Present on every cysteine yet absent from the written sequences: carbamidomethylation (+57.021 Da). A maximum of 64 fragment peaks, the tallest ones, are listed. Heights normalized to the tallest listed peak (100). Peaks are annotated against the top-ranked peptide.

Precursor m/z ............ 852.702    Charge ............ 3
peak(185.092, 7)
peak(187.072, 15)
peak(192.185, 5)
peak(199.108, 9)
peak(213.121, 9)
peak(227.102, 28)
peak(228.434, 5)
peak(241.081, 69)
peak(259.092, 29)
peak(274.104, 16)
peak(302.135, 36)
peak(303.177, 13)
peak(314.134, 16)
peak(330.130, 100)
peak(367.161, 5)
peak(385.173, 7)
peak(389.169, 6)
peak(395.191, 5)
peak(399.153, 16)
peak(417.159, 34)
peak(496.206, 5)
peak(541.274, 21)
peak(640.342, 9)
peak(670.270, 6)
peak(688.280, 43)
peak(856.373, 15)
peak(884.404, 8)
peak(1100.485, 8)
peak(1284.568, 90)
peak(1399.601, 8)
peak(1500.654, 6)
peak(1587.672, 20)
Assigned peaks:
541.274 → y4
640.342 → y5
884.404 → y7
1100.485 → y9
1284.568 → y11
1399.601 → y12
1500.654 → y13
1587.672 → y14
259.092 → b2
330.130 → b3
417.159 → b4
241.081 → b2-18
399.153 → b4-18
496.206 → b5-18
302.135 → a3
389.169 → a4
185.092 → int(SP)
187.072 → int(DA)
199.108 → int(PE-28)
227.102 → int(PE)
274.104 → int(DAS)
314.134 → int(PES)
385.173 → int(APES)
395.191 → int(PAPE)
Peptide call: (ac)-TDASPAPESASTDPSTDEDVHEQK
Match confidence: probable, 90%
Theoretical neutral mass: 2555.0783 Da; Bonds covered: 11 of 23; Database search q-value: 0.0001; Neutral mass: 2555.084 Da

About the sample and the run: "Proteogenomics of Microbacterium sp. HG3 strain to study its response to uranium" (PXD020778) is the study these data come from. Species sampled: Microbacterium sp. The sample: strain: HG3. The proteins underwent trypsin digestion. MS instrument: Q Exactive HF.